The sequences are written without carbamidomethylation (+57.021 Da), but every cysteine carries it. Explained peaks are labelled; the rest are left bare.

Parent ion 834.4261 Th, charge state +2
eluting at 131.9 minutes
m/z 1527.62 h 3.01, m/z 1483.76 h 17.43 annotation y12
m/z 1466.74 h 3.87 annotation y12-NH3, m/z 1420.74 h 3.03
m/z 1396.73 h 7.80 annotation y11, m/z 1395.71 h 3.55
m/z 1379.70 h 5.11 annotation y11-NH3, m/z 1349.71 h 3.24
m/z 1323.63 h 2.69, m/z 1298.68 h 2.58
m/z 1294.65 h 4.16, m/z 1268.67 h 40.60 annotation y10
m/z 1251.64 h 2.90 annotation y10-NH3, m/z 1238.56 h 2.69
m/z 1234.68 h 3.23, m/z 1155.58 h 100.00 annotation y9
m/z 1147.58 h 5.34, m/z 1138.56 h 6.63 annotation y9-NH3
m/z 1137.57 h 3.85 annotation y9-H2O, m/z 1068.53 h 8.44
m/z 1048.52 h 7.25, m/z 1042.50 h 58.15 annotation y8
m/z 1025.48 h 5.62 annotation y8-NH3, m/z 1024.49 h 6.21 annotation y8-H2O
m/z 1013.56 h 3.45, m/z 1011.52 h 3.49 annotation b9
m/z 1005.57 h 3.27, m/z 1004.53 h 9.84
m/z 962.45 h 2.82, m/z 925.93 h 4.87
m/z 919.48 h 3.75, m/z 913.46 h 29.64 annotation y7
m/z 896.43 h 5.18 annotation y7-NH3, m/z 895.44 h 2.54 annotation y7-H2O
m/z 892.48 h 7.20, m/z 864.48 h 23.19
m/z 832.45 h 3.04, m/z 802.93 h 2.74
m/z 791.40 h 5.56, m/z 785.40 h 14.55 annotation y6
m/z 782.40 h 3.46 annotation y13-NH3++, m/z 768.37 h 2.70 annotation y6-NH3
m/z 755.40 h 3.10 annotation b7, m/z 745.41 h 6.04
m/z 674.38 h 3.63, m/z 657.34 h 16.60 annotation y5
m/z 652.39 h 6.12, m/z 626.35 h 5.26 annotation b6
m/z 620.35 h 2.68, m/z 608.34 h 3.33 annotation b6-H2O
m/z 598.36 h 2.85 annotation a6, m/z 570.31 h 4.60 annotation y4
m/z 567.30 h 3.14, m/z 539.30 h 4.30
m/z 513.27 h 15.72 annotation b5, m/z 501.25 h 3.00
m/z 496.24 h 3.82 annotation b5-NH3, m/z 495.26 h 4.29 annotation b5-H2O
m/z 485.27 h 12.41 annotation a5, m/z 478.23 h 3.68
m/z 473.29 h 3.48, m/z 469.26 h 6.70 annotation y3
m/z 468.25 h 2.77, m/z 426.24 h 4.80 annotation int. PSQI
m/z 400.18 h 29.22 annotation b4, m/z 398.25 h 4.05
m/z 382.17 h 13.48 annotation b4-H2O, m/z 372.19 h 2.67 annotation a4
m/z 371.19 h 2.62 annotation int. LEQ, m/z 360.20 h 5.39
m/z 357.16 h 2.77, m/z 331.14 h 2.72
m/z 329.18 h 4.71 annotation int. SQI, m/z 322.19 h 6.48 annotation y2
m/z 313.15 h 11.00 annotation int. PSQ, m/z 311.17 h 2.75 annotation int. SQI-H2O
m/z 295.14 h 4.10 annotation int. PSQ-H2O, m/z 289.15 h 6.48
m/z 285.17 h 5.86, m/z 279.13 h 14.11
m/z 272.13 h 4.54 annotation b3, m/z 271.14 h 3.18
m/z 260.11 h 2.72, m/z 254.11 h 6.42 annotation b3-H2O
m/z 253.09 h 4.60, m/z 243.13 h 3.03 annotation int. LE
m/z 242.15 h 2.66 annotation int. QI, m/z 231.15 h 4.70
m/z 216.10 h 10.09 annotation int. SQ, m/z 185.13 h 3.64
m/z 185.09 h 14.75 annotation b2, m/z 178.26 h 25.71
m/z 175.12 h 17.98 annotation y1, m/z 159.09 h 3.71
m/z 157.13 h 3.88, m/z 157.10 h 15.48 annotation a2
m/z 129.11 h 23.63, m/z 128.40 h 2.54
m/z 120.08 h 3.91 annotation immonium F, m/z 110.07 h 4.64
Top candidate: SPSQILEQQSTFFR (very strong)
PTMs: none; Theoretical neutral mass: 1666.8315 Da; Matched intensity: 66%; Cleavages seen: 12 of 13; Observed mass: 1666.838 Da; Order taken from the database: S1-P2

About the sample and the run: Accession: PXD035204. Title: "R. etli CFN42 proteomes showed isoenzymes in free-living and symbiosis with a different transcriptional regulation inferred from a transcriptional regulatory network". In terms of species, the sample is from Rhizobium etli CFN 42. Experimental condition: strain: CFN42; material: bacteroids from root nodules; setting: symbiosis with Phaseolus vulgaris; time: 18 days post-inoculation. Proteins were cut into peptides with trypsin. Instrument: LTQ; fragmentation: HCD.